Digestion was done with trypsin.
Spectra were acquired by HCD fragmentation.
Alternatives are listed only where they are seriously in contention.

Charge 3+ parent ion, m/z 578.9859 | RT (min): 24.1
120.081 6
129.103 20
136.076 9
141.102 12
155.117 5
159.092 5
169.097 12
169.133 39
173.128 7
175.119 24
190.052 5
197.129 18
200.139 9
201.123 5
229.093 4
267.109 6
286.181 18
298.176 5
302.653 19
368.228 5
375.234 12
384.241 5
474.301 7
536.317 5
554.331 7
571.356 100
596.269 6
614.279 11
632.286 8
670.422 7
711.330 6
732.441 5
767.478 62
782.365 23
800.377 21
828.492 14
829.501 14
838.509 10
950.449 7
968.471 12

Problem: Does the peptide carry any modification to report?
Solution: Negative.

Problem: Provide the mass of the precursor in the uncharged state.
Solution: It is 1733.936 Da, since (m/z − 1.00728) × 3 gives that value.

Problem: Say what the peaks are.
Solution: y5 571.356; y7 767.478; PV-CO internal 169.133; y1 175.119; b8-H2O 782.365; b8 800.377; PV internal 197.129; y5^2 286.181; b10 968.471; AP-CO internal 141.102; AP internal 169.097; y3 375.234; b6-H2O 614.279; y8 838.509; KA internal 200.139; b6 632.286; y6 670.422; y4 474.301; b10-H2O 950.449; y5-NH3 554.331; VT-CO internal 173.128; b7-H2O 711.330; KAPA internal 368.228; VT internal 201.123; PVT internal 298.176; y7^2 384.241

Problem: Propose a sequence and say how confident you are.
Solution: EDSTKAPAPAPVPVTVR
Probability correct: 99%